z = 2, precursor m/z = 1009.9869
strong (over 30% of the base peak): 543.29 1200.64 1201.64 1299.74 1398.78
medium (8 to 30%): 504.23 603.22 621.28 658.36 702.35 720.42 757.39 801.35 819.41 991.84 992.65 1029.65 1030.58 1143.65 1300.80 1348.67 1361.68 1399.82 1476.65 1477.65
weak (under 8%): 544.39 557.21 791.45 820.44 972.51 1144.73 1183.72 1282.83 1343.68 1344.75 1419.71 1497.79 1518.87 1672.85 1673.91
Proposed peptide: EGGDYVVVGNGSQVDPVAEK [confident]
Mods: none
Chemical formula: C86H135N23O33
Monoisotopic mass: 2017.9593 Da
Error: -0.0 ppm
Explained intensity: 90%
Cleavages seen: 10 of 19
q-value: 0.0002
Taxon: Haloferax volcanii
Order taken from the database: E1-Y5, G11-Q13, P16-V17, A18-K20
Fragment ions: y12 = 1200.64; y13 = 1299.74; y12 iso1 = 1201.64; y5 = 543.29; y14 = 1398.78; y13 iso1 = 1300.80; b8 = 819.41; y6 = 658.36; b6-H2O = 603.22; y14 iso1 = 1399.82; y10 = 1029.65; b15 = 1476.65; b7-H2O = 702.35; b7 = 720.42; y11 = 1143.65; b15 iso1 = 1477.65; b8-H2O = 801.35; y10 iso1 = 1030.58; y7 = 757.39; b14 = 1361.68; b5-H2O = 504.23; b6 = 621.28; b8 iso1 = 820.44; b14-NH3 = 1344.75; b17 = 1672.85; y15 = 1497.79; y5 iso1 = 544.39; a8 = 791.45; b14-H2O = 1343.68; y12-NH3 = 1183.72; y11 iso1 = 1144.73; b17 iso1 = 1673.91

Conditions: This one is from Haloferax volcanii. Sample conditions: strain: H66; genotype: wild type; material: cells; extract: cytosolic fraction; medium: Hv-Ca medium with uracil; time: exponential phase (OD650 0.6-0.74). The peptides result from digestion with trypsin. Instrument: LTQ Orbitrap Velos (fragmentation by CID). Fragment m/z values are accurate only to about 0.5.